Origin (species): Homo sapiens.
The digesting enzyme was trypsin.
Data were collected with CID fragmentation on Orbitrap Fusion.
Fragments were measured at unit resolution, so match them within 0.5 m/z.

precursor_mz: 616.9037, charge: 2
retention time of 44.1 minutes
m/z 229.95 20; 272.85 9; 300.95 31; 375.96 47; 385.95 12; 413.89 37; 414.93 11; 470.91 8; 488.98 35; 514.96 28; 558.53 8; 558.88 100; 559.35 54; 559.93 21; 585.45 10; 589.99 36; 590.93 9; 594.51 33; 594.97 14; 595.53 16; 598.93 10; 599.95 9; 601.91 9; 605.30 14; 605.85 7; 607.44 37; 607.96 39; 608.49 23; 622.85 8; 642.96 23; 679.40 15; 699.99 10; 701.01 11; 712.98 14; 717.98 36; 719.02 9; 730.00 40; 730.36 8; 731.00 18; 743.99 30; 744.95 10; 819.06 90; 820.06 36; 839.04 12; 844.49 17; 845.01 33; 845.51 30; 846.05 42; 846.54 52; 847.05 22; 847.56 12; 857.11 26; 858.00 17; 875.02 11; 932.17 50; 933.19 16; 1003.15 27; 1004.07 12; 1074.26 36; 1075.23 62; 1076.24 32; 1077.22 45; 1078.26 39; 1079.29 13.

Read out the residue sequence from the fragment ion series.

The neutral mass of the precursor (m/z 616.9037, 2+) is 1231.793 Da.

Start at 19.018 (water plus a proton) and follow the y series from the C-terminus:
y1 375.96: +356.94 = K(+229.16)
y2 488.98: +113.02 = L/I
y3 589.99: +101.01 = T
y4 717.98: +127.99 = Q
y5 819.06: +101.08 = T
y6 932.17: +113.11 = L/I
From the last y ion to the intact peptide (MH+): 300.63 = A with the terminal +229.16

b series from the N-terminal end, starting value H+ (1.007):
b1 300.95: +299.94 = A with the terminal +229.16
b2 413.89: +112.94 = L/I
b3 514.96: +101.07 = T
b4 642.96: +128.00 = Q
b5 743.99: +101.03 = T
b6 857.11: +113.12 = L/I
How far from the last b ion to MH+ minus water? 357.68 = K(+229.16)

matched_peptide = [+229.1629]-AITQTIK[+229.1629]; calculated_mass = 1231.791 Da. The masses do not tell L from I, so that choice is not read from the ladders.

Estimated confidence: strong
Identified fragments: {"375.96": "y1", "488.98": "y2", "589.99": "y3", "717.98": "y4", "819.06": "y5", "932.17": "y6", "300.95": "b1", "413.89": "b2", "514.96": "b3", "642.96": "b4", "743.99": "b5", "857.11": "b6", "470.91": "y2-18", "699.99": "y4-18", "701.01": "y4-17", "839.04": "b6-18", "272.85": "a1", "385.95": "a2", "607.96": "p-18^2+", "414.93": "b2 13C", "590.93": "y3 13C", "719.02": "y4 13C", "744.95": "b5 13C", "820.06": "y5 13C", "858.00": "b6 13C", "933.19": "y6 13C"}